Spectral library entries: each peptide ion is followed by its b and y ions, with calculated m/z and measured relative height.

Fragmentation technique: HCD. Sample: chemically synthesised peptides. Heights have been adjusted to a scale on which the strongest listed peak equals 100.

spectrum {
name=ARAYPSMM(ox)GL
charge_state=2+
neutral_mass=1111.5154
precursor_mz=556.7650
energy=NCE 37
# | Mass | Relative intensity | Ion
1 | 132.102 | 35.0 | y1
2 | 189.123 | 41.0 | y2
3 | 228.146 | 13.0 | b2
4 | 280.153 | 6.0 | b5²⁺
5 | 299.183 | 15.0 | b3
6 | 323.669 | 3.0 | b6²⁺
7 | 336.159 | 25.0 | y3
8 | 462.246 | 59.0 | b4
9 | 467.199 | 4.0 | y4
10 | 559.299 | 4.0 | b5
11 | 646.331 | 88.0 | b6
12 | 651.284 | 7.0 | y6
13 | 777.371 | 100.0 | b7
14 | 924.407 | 8.0 | b8
15 | 981.428 | 8.0 | b9
}

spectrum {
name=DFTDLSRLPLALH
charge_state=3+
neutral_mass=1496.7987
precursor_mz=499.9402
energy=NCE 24
# | Mass | Relative intensity | Ion
1 | 156.077 | 13.0 | y1
2 | 263.103 | 14.0 | b2
3 | 269.161 | 2.0 | y2
4 | 275.671 | 3.0 | y5²⁺
5 | 340.198 | 1.0 | y3
6 | 364.150 | 3.0 | b3
7 | 418.201 | 2.0 | b7²⁺
8 | 453.282 | 1.0 | y4
9 | 453.780 | 7.0 | y8²⁺
10 | 510.322 | 10.0 | y9²⁺
11 | 550.335 | 7.0 | y5
12 | 567.835 | 25.0 | y10²⁺
13 | 618.359 | 100.0 | y11²⁺
14 | 835.394 | 2.0 | b7
}

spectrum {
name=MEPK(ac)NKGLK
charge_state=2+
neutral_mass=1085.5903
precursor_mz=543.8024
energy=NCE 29
# | Mass | Relative intensity | Ion
1 | 147.113 | 4.0 | y1
2 | 261.090 | 22.0 | b2
3 | 317.218 | 2.0 | y3
4 | 413.761 | 100.0 | y7²⁺
5 | 478.282 | 1.0 | y8²⁺
6 | 559.356 | 3.0 | y5
7 | 729.462 | 2.0 | y6
8 | 826.515 | 57.0 | y7
9 | 940.492 | 1.0 | b8
10 | 955.557 | 2.0 | y8
}

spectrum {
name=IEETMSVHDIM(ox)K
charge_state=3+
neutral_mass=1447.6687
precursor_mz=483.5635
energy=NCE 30
# | Mass | Relative intensity | Ion
1 | 147.113 | 31.0 | y1
2 | 243.134 | 63.0 | b2
3 | 294.148 | 25.0 | y2
4 | 330.163 | 14.0 | y5²⁺
5 | 372.177 | 4.0 | b3
6 | 379.697 | 5.0 | y6²⁺
7 | 407.232 | 21.0 | y3
8 | 423.213 | 17.0 | y7²⁺
9 | 488.733 | 29.0 | y8²⁺
10 | 521.729 | 1.0 | b9²⁺
11 | 522.259 | 28.0 | y4
12 | 539.257 | 46.0 | y9²⁺
13 | 603.778 | 40.0 | y10²⁺
14 | 659.318 | 100.0 | y5
15 | 668.300 | 50.0 | y11²⁺
16 | 758.387 | 23.0 | y6
17 | 845.419 | 51.0 | y7
18 | 976.459 | 24.0 | y8
19 | 1042.451 | 7.0 | b9
20 | 1077.507 | 17.0 | y9
}

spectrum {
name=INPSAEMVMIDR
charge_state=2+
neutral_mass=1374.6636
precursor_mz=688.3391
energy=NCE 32
# | Mass | Relative intensity | Ion
1 | 175.119 | 18.0 | y1
2 | 228.134 | 27.0 | b2
3 | 290.146 | 6.0 | y2
4 | 403.230 | 7.0 | y3
5 | 534.270 | 25.0 | y4
6 | 574.776 | 72.0 | y10²⁺
7 | 631.797 | 2.0 | y11²⁺
8 | 633.339 | 27.0 | y5
9 | 764.379 | 36.0 | y6
10 | 893.422 | 34.0 | y7
11 | 964.459 | 50.0 | y8
12 | 1051.491 | 56.0 | y9
13 | 1148.544 | 100.0 | y10
14 | 1262.587 | 3.0 | y11
}

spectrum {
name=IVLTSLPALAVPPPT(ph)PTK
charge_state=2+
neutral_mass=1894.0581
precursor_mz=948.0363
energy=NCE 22
# | Mass | Relative intensity | Ion
1 | 427.292 | 6.0 | b4
2 | 514.324 | 13.0 | b5
3 | 627.408 | 45.0 | b6
4 | 785.418 | 4.0 | y15²⁺
5 | 817.386 | 89.0 | y7
6 | 841.960 | 7.0 | y16²⁺
7 | 908.582 | 6.0 | b9
8 | 916.454 | 15.0 | y8
9 | 979.619 | 9.0 | b10
10 | 987.491 | 15.0 | y9
11 | 1078.687 | 27.0 | b11
12 | 1268.665 | 100.0 | y12
13 | 1381.749 | 7.0 | y13
14 | 1569.829 | 4.0 | y15
}

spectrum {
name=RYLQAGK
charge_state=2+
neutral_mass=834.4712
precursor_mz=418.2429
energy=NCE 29
# | Mass | Relative intensity | Ion
1 | 147.113 | 100.0 | y1
2 | 204.134 | 64.0 | y2
3 | 275.171 | 28.0 | y3
4 | 281.161 | 29.0 | b4²⁺
5 | 320.172 | 14.0 | b2
6 | 433.256 | 40.0 | b3
7 | 561.314 | 85.0 | b4
8 | 632.352 | 44.0 | b5
9 | 689.373 | 88.0 | b6
}